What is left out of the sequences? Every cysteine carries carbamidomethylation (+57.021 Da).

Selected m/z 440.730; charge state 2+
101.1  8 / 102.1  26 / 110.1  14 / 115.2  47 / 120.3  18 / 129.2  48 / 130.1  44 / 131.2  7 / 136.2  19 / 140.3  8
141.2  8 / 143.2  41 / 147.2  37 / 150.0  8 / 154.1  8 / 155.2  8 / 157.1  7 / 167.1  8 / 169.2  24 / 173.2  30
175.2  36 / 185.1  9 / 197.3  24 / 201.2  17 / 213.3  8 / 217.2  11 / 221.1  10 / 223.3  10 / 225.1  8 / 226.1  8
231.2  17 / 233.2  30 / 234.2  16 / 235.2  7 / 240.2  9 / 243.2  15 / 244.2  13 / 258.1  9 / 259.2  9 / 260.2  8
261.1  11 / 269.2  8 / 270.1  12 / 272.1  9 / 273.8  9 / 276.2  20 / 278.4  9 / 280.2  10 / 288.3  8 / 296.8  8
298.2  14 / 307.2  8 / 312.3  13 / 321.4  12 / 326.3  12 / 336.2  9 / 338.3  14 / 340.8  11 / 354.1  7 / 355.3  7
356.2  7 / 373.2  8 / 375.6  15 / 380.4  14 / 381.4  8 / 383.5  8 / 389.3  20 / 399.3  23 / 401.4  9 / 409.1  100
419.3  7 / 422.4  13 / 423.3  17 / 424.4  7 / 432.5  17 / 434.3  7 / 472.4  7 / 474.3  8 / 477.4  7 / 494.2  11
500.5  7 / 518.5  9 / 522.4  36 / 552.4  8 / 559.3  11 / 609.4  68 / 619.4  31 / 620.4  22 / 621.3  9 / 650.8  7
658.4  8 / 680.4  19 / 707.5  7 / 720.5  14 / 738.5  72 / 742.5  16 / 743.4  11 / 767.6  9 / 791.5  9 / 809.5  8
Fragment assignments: a2 115.2 | imm. Y 136.2 | b2 143.2 | y1-H2O 157.1 | y1 175.2 | b3 272.1 | y2 338.3 | b5 472.4 | y4 522.4 | y5 609.4 | y6 738.5 | y7-H2O 791.5 | y7 809.5
Peptide matches: {"AAESLAYR": "99%"}
PTMs: none
Formula: C38H61N11O13
Calculated mass: 879.4450 Da
Matched intensity: 23%
Source protein: Uncharacterized protein (DR_C0027, Q9RZG0)
Protein positions: 177-184
Neutral mass: 879.445 Da

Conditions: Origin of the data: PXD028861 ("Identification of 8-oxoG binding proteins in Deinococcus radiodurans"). The biological material was derived from Deinococcus radiodurans R1 = ATCC 13939 = DSM 20539. Experimental condition: strain: R1 (ATCC 13939); material: whole-cell lysate; genotype: wild type; treatment: 8-oxoG-modified RNA bait; medium: TGY; time: harvested at OD600 0.8; extract: RNA affinity pull-down eluate. Protein cleavage by trypsin. Fragmentation used: HCD. Fragment masses are of low resolution, good to about 0.5 m/z.